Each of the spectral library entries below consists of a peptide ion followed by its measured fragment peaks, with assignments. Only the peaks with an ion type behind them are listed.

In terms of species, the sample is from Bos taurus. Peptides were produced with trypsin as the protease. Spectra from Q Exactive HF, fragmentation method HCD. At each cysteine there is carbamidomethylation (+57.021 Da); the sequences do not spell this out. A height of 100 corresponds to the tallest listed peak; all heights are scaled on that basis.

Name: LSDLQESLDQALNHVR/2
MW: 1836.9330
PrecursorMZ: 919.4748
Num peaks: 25
110.071 21 Imm-H
175.119 57 y_1
201.123 30 b_2
274.187 14 y_2
298.139 42 b_3-H2O
316.150 76 b_3
401.241 25 a_4
411.246 25 y_3
429.231 18 b_4
525.289 36 y_4
638.366 23 y_5
686.330 14 b_6
696.848 18 y_12-NH3(2+)
709.413 30 y_6
756.338 33 b_7-NH3
837.467 51 y_7
910.952 16 prec-NH3(2+)
952.493 62 y_8
1065.580 42 y_9
1152.609 100 y_10
1263.631 24 y_11-H2O
1264.638 32 y_11-NH3
1281.650 86 y_11
1392.687 29 y_12-NH3
1409.719 39 y_12
Confidence: 0.99

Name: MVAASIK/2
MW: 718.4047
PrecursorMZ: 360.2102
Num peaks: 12
129.102 21 y_1-H2O
130.086 14 y_1-NH3
147.113 31 y_1
201.126 8 y_4-NH3(2+)
203.121 100 a_2
230.113 15 internal-AAS
231.119 9 b_2
260.197 18 y_2
347.228 12 y_3
418.268 11 y_4
489.302 62 y_5
588.370 27 y_6
Confidence: 0.99